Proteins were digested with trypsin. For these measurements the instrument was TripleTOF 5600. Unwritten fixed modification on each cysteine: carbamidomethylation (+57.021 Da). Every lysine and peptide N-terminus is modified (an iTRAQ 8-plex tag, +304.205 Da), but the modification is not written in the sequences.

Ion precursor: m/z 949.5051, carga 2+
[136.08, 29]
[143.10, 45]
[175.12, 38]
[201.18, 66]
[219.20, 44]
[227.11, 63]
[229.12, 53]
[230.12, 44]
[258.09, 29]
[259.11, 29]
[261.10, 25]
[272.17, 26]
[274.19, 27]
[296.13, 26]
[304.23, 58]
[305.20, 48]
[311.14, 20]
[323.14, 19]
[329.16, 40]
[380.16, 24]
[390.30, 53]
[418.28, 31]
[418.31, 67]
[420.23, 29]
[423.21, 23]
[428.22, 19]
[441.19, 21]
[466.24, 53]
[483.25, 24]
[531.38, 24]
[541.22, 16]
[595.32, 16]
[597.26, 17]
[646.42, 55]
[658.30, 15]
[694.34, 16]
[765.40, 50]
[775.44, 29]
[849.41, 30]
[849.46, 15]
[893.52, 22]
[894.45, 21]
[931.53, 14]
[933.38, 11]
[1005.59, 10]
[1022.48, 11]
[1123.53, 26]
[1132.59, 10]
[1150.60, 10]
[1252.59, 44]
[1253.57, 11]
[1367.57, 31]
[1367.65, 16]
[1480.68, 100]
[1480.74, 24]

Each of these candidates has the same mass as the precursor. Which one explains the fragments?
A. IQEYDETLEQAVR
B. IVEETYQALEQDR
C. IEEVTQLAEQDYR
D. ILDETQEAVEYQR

(D)
Looking at matched b and y ions, we get 3 for A, 7 for B, 5 for C and 10 for D.

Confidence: 0.99
Assigned peaks:
mz,ion
136.08,Y immonium
175.12,y1
390.30,a1
466.24,y3
531.38,b2
646.42,b3
694.34,y5
765.40,y6
775.44,b4
1022.48,y8
1123.53,y9
1252.59,y10
1367.57,y11
1480.68,y12